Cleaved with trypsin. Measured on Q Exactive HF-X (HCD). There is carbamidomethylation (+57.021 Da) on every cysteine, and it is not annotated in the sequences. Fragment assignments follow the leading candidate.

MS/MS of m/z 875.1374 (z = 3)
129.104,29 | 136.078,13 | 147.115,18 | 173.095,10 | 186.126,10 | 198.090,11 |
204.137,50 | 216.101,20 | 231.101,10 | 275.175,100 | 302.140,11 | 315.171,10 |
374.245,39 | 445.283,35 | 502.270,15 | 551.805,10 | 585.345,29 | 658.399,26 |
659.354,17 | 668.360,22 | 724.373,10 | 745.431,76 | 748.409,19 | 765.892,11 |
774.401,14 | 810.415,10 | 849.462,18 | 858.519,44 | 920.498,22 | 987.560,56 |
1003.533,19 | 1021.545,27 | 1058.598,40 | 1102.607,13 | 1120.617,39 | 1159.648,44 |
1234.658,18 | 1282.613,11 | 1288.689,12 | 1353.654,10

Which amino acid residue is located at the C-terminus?
Lysine, i.e. K.

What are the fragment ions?
* 147.115 = y1 +K
* 204.137 = y2 +G
* 275.175 = y3 +A
* 374.245 = y4 +V
* 445.283 = y5 +A
* 658.399 = y7 +NV
* 745.431 = y8 +S
* 858.519 = y9 +L
* 987.560 = y10 +E
* 1058.598 = y11 +A
* 1159.648 = y12 +T
* 1288.689 = y13 +E
* 585.345 = b6
* 748.409 = b7 +Y
* 849.462 = b8 +T
* 920.498 = b9 +A
* 1021.545 = b10 +T
* 1120.617 = b11 +V
* 1234.658 = b12 +N
* 668.360 = b13++ +T
* 129.104 = y1-H2O
* 186.126 = y2-H2O
* 1003.533 = b10-H2O
* 502.270 = b10-H2O++
* 1102.607 = b11-H2O
* 551.805 = b11-H2O++
* 659.354 = b13-H2O++
* 724.373 = b14-NH3++
* 774.401 = b15-H2O++
* 810.415 = b16-NH3++
* 173.095 = int(TA)
* 198.090 = int(SQ-H2O)
* 216.101 = int(SQ)
* 231.101 = int(TE)
* 302.140 = int(ETA)
* 315.171 = int(TVN)
* 136.078 = imm. Y

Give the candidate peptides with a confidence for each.
* KASQGIYTATVNTETAELSNVAVAGK [99%]

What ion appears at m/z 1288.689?
The peak at m/z 1288.689 is assigned to y13, which represents the last 13 residues (ETAELSNVAVAGK), charge 1+.

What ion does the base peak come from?
At m/z 275.175 the ion is y3, which denotes the last 3 residues (AGK), charge 1+.

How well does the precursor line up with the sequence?
Expected m/z 875.1240; deviation +15.3 ppm.

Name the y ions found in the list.
y1, y2, y3, y4, y5, y7, y8, y9, y10, y11, y12 and y13.